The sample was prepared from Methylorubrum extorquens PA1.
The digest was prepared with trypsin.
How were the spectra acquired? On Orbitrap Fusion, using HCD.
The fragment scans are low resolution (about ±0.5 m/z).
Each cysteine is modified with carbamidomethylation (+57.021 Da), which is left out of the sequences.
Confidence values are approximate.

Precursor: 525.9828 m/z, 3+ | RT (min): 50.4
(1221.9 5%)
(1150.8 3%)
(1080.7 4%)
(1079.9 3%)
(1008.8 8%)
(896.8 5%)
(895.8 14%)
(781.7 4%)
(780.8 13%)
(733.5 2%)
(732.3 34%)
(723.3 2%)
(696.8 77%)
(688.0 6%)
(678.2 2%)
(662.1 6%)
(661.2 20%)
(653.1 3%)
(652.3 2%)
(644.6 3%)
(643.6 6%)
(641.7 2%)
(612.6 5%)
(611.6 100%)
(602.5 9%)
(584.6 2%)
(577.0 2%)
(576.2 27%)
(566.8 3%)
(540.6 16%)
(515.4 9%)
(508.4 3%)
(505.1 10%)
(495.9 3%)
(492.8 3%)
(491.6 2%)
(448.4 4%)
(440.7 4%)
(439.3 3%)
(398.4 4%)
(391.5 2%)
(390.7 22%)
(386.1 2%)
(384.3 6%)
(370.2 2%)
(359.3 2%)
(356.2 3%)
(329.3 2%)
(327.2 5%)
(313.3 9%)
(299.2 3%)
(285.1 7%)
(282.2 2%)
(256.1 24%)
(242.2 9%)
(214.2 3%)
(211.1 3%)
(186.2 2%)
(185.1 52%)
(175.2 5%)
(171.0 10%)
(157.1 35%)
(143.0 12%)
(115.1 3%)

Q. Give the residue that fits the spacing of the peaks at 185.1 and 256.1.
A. Observed difference: 71.0. Matching residue: alanine (A). Residue mass: 71.0.

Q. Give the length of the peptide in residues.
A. Residues: 15.

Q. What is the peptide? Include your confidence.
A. LAAVAAAIDHKLNIR (confidence 0.99)

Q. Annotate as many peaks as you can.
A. a2 or y1-H2O (157.1) | y1 (175.2) | b2 (185.1) | b3 (256.1) | y7²⁺ (448.4) | y8²⁺ (505.1) | y4 (515.4) | y9²⁺ (540.6) | y10²⁺ (576.2) | y11-H2O²⁺ (602.5) | y11²⁺ (611.6) | y5 (643.6) | y5 iso1 (644.6) | y12²⁺ (661.2) | y13²⁺ (696.8) | y14²⁺ (732.3) | y6 (780.8) | y6 iso1 (781.7) | y7 (895.8) | y7 iso1 (896.8) | y8 (1008.8) | y9 (1079.9) | y10 (1150.8) | y11 (1221.9)